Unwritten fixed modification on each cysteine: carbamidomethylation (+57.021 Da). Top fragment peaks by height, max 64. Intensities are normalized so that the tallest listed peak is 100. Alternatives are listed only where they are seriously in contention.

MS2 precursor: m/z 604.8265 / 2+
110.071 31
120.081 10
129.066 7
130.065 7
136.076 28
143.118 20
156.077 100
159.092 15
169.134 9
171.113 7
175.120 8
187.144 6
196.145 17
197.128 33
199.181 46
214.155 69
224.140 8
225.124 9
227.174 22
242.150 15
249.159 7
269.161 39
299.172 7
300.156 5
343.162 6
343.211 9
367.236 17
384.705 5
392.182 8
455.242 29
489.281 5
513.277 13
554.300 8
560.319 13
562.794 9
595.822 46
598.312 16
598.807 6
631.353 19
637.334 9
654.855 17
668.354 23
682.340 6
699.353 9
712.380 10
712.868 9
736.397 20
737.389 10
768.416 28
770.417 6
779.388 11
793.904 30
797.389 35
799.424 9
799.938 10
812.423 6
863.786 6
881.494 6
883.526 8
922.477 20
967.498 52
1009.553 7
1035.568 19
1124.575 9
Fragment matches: {"y1 +H": 156.077, "y2 +L": 269.161, "y3 +W": 455.242, "y4 +V": 554.300, "y5 +N": 668.354, "y6 +E": 797.389, "y8 +GL": 967.498, "b2 +QI": 242.150, "b3 +G": 299.172, "y6-H2O": 779.388, "b2-H2O": 224.140, "b2-NH3": 225.124, "b6-H2O": 637.334, "b7-H2O": 736.397, "b7-NH3": 737.389, "b8-H2O": 922.477, "b9-H2O": 1035.568, "a2": 214.155, "precursor-H2O²⁺": 595.822, "internal IG-CO": 143.118, "internal IG": 171.113, "internal GLE": 300.156, "internal ENV": 343.162, "immonium H": 110.071, "immonium W": 159.092}
Likeliest peptide: QIGLENVWLH
Est. probability: 0.99
Close rivals: -
Modifications: none
Elemental formula: C56H85N15O15
Intensity explained: 56%
Protein match: Procollagen-lysine,2-oxoglutarate 5-dioxygenase 2 (Plod2, Q9R0B9)
Location: 615-624
Neutral mass: 1207.638 Da
Cleavage: one end was not made by the enzyme
Stretches of unproven order: Q1-I2

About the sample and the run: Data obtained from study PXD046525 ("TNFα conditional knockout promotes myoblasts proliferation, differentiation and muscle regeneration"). The sample comes from Mus musculus. Experimental condition: material: primary myoblasts; genotype: floxed control (Tnf flox); time: 2 days differentiation; extract: cytoplasmic protein fraction. The digesting enzyme was trypsin. The instrument in this experiment was Orbitrap Exploris 480; ions were fragmented by HCD.